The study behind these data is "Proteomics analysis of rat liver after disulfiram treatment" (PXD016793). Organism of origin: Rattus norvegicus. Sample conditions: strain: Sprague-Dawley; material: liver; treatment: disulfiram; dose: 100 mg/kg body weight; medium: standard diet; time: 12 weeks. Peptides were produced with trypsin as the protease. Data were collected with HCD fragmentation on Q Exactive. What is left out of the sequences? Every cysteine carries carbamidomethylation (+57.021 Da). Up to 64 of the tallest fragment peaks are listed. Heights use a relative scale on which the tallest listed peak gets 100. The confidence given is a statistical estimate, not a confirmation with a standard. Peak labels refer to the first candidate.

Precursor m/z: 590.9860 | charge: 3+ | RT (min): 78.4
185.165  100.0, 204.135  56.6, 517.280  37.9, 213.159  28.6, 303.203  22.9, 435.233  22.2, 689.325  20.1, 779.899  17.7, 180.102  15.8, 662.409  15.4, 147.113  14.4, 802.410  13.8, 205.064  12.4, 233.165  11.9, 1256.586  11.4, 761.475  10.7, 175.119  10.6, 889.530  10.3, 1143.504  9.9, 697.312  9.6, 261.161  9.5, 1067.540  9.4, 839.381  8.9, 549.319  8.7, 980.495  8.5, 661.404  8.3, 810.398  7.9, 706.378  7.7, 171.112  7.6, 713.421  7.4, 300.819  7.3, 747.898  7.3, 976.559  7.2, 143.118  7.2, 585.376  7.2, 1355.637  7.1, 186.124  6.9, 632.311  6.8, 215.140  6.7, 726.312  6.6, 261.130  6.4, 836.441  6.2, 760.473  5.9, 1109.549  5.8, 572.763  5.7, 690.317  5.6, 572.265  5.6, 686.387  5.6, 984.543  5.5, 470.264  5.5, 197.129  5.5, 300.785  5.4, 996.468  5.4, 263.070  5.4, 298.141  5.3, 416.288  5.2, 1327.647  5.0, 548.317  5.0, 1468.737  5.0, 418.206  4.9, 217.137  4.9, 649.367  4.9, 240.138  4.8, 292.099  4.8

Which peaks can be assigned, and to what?
147.113 is y1, 204.135 is y2, 303.203 is y3, 416.288 is y4, 713.421 is y7, 984.543 is y10, 706.378 is y14^2+, 779.899 is y15^2+, 836.441 is y16^2+, 213.159 is b2, 1468.737 is b14, 186.124 is y2-H2O, 747.898 is y15-CH4SO^2+, 185.165 is a2, 263.070 is internal M(+15.99)D, 298.141 is internal PEA

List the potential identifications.
VLM(+15.99)DGVRPSSPEALVGK, 99%

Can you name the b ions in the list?
b2 and b14.